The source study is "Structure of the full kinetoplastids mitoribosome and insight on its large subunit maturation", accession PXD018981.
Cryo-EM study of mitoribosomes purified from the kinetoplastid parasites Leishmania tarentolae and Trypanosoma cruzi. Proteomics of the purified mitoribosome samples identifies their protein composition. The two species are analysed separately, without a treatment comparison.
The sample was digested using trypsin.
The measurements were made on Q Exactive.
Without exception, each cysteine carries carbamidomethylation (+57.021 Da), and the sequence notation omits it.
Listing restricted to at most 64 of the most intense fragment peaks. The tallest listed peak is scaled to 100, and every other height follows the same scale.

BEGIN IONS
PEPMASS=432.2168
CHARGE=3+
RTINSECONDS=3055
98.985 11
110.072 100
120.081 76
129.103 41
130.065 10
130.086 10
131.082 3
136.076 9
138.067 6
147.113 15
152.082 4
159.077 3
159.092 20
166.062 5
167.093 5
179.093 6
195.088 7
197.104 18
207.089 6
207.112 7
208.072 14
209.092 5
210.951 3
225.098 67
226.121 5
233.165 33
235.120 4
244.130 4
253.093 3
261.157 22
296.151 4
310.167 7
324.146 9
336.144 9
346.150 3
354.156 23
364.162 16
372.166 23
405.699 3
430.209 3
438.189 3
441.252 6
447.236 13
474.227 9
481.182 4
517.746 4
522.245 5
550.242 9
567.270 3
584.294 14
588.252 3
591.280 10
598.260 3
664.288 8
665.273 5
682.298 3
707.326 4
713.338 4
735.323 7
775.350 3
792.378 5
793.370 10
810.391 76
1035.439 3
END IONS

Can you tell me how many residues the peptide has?
Number of residues: 10.

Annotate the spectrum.
147.113 y1 +K; 131.082 y2^2 +N; 447.236 y3 +W; 584.294 y4 +H; 713.338 y5 +E; 810.391 y6 +P; 405.699 y6^2; 474.227 y7^2 +H; 591.280 y9^2 +FS; 261.157 b2 +IF; 517.746 b8^2; 129.103 y1-18; 130.086 y1-17; 244.130 y2-17; 430.209 y3-17; 567.270 y4-17; 792.378 y6-18; 793.370 y6-17; 233.165 a2; 197.104 internal SH-28; 207.089 internal SH-18; 225.098 internal SH; 235.120 internal HP; 296.151 internal HW-28; 324.146 internal HW; 346.150 internal HPE-18; 354.156 internal FSH-18; 364.162 internal HPE; 372.166 internal FSH; 438.189 internal HWN; 550.242 internal PEHW; 664.288 internal PEHWN; 110.072 immonium H; 120.081 immonium F; 159.092 immonium W

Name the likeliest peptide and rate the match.
IFSHPEHWNK - secure, 99%